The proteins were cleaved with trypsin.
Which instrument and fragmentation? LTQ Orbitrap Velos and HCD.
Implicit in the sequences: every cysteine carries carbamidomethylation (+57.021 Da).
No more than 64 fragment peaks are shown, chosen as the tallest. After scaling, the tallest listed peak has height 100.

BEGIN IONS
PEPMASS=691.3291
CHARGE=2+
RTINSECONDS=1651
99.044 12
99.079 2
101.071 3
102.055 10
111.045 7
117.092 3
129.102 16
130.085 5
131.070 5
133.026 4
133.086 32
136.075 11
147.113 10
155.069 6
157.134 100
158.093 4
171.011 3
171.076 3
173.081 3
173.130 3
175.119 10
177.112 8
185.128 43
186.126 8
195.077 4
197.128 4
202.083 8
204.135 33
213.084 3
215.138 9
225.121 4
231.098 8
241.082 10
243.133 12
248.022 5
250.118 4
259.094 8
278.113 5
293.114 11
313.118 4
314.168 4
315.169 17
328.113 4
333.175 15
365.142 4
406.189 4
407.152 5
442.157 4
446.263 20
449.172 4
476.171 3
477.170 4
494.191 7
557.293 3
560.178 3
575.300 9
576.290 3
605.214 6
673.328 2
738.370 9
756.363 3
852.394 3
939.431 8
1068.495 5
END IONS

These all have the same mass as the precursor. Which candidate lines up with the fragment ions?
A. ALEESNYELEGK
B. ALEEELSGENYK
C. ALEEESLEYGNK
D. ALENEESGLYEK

Candidate A. The matched b and y ions number 11 for A, 5 for B, 5 for C and 4 for D.

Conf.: confident
Fragment ions:
147.113 y1
204.135 y2
333.175 y3
446.263 y4
575.300 y5
738.370 y6
852.394 y7
939.431 y8
1068.495 y9
185.128 b2
314.168 b3
129.102 y1-H2O
130.085 y1-NH3
315.169 y3-H2O
557.293 y5-H2O
157.134 a2
202.083 internal SN
215.138 internal LE-CO
225.121 internal LE-H2O
231.098 internal EE-CO
241.082 internal EE-H2O
243.133 internal LE
250.118 internal NY-CO
259.094 internal EE
278.113 internal NY
293.114 internal YE
365.142 internal SNY
407.152 internal NYE
494.191 internal ESNY
102.055 Imm-E
136.075 Imm-Y